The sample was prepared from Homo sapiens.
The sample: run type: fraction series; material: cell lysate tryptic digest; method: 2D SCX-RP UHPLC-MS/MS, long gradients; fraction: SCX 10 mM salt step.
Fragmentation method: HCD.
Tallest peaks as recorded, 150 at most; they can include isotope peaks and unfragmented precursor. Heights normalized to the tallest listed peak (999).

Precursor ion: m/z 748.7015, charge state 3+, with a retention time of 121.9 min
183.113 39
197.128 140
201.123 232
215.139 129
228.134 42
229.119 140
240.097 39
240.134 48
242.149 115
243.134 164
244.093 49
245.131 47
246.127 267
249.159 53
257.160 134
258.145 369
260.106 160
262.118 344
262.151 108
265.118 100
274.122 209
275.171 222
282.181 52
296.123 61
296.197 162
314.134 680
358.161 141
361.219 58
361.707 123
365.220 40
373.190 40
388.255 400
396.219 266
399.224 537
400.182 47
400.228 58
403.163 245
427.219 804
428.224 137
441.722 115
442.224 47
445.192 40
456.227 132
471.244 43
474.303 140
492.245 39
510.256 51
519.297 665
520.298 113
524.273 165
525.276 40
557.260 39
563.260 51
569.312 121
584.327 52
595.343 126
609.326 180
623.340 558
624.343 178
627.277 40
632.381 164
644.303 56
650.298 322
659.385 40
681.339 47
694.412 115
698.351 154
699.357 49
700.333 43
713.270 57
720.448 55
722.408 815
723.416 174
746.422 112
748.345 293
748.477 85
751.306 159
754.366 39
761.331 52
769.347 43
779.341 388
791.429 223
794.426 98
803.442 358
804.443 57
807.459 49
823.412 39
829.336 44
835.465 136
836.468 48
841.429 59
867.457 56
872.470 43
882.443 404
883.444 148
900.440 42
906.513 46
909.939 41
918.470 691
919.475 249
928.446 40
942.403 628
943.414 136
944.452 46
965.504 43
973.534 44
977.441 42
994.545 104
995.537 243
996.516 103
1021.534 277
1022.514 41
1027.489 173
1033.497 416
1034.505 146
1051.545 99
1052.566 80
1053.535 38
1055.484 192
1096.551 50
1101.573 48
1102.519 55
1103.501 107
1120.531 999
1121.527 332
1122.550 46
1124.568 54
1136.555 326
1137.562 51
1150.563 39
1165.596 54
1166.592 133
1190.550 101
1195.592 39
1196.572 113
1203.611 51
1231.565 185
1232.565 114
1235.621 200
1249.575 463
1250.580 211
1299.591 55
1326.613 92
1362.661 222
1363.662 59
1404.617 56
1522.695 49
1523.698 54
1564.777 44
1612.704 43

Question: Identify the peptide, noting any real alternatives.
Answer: PTDIPVVC[Carbamidomethyl]LESDN[Deamidated]GNIMIQK
Certainty: very high, 99%

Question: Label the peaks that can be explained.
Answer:
| m/z | ion |
|---|---|
| 197.13 | internal-PV |
| 215.14 | internal-LE-CO |
| 228.13 | internal-NI |
| 242.15 | internal-IQ |
| 243.13 | internal-LE |
| 245.13 | internal-IM |
| 246.13 | internal-C[Carbamidomethyl]L-CO |
| 257.16 | y2-H2O |
| 258.15 | y2-NH3 |
| 260.11 | internal-VC[Carbamidomethyl] |
| 274.12 | internal-C[Carbamidomethyl]L |
| 275.17 | y2 |
| 296.12 | b3-H2O |
| 296.20 | internal-PVV |
| 314.13 | b3 |
| 373.19 | internal-VC[Carbamidomethyl]L |
| 388.26 | y3 |
| 399.22 | a4 |
| 400.18 | internal-N[Deamidated]GNI |
| 400.23 | a4 isotope |
| 403.16 | internal-C[Carbamidomethyl]LE |
| 427.22 | b4 |
| 428.22 | b4 isotope |
| 445.19 | internal-LESD |
| 456.23 | internal-PVVC[Carbamidomethyl] |
| 519.30 | y4 |
| 520.30 | y4 isotope |
| 524.27 | b5 |
| 525.28 | b5 isotope |
| 569.31 | internal-PVVC[Carbamidomethyl]L |
| 595.34 | a6 |
| 623.34 | b6 |
| 624.34 | b6 isotope |
| 632.38 | y5 |
| 694.41 | a7 |
| 698.35 | internal-PVVC[Carbamidomethyl]LE |
| 699.36 | internal-PVVC[Carbamidomethyl]LE isotope |
| 722.41 | b7 |
| 723.42 | b7 isotope |
| 746.42 | y6 |
| 803.44 | y7 |
| 804.44 | y7 isotope |
| 882.44 | b8 |
| 883.44 | b8 isotope |
| 900.44 | y16-H2O++ |
| 918.47 | y8 |
| 919.48 | y8 isotope |
| 1033.50 | y9 |
| 1034.51 | y9 isotope |
| 1102.52 | y10-H2O |
| 1103.50 | y10-NH3 |
| 1120.53 | y10 |
| 1121.53 | y10 isotope |
| 1122.55 | parent++ |
| 1124.57 | b10 |
| 1231.57 | y11-H2O |
| 1232.57 | y11-H2O isotope |
| 1249.58 | y11 |
| 1250.58 | y11 isotope |
| 1326.61 | b12 |
| 1362.66 | y12 |
| 1363.66 | y12 isotope |
| 1522.70 | y13 |
| 1523.70 | y13 isotope |
| 1612.70 | b15 |
Apparently also in the isolation window: VEEILEQADYLYESGETEK (3+), giving b2 229.12, b3 358.16, b4 471.24, b5 584.33, y6 650.30, y7 779.34, b7 841.43, y8 942.40, b9 1027.49, y9 1055.48, b10 1190.55, y12 1404.62